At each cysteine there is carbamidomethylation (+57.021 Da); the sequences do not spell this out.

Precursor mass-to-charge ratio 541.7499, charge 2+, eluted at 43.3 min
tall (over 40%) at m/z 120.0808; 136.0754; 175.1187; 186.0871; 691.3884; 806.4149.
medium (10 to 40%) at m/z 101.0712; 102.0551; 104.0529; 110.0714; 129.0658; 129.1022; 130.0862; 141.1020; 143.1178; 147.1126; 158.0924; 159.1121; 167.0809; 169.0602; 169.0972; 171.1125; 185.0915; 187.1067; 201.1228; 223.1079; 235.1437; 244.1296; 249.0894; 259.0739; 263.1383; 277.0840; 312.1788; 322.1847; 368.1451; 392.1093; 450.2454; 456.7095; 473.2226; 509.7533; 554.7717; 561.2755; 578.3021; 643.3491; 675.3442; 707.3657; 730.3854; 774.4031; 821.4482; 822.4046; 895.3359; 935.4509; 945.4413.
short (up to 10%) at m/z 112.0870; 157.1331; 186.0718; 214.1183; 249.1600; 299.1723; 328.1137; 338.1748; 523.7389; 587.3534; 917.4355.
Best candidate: M(ox)EDLQQFR, almost certain
Calculated mass: 1081.4862 Da
Bond coverage: 7 of 7
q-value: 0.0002
Measured neutral mass: 1081.485 Da
Stretches of unproven order: none
Annotation: 101.07 -> imm. Q, 102.06 -> imm. E, 104.05 -> imm. M, 112.09 -> imm. R-NH3, 120.08 -> imm. F, 158.09 -> y1-NH3, 175.12 -> y1, 249.09 -> a2, 259.07 -> b2-H2O, 277.08 -> b2, 322.18 -> y2, 328.11 -> b3-CH4SO, 392.11 -> b3, 450.25 -> y3, 561.28 -> y4-NH3, 578.30 -> y4, 691.39 -> y5, 806.41 -> y6, 917.44 -> y7-H2O, 935.45 -> y7

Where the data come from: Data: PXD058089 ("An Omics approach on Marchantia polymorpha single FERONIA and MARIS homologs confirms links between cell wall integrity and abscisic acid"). In terms of species, the sample is from Marchantia polymorpha. Conditions of this sample: run type: fraction series; material: thallus with rhizoids; pooled conditions: Tak-1, Tak-2, Mpfer-1, Mpmri-1; extract: strong cation exchange fractionation; fraction: SCX fraction 6. Digested with trypsin. Data were collected with HCD fragmentation on Q Exactive Plus.